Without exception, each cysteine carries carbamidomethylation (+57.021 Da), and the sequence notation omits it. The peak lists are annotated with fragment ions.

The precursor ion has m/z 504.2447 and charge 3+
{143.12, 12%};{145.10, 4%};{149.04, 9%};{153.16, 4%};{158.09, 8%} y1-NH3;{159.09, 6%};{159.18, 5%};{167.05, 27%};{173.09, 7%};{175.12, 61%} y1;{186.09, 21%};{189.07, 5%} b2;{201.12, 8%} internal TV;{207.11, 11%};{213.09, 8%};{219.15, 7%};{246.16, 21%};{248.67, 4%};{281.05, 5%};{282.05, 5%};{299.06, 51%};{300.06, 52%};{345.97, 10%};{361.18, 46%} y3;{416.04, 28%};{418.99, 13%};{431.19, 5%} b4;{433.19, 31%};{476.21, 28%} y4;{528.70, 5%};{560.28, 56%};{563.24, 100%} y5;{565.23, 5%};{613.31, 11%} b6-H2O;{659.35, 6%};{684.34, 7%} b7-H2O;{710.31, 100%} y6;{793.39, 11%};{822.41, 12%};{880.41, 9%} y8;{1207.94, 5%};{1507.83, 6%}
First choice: MGIETVAVFSDADR, probability 99%
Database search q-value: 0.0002; Residues the ladder does not order: M1-G2, I3-E4, T5-V6, A7-V8, A12-D13

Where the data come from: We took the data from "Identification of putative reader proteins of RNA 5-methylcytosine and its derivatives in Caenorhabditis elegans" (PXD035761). The biological material was derived from Caenorhabditis elegans. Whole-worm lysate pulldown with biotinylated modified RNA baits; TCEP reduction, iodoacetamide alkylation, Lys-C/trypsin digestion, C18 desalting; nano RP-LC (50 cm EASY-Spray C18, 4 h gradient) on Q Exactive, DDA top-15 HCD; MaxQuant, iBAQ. Digestion was done with trypsin. The measurements were made on Q Exactive. Fragments with a clear isotope pattern were recalculated as singly charged ions.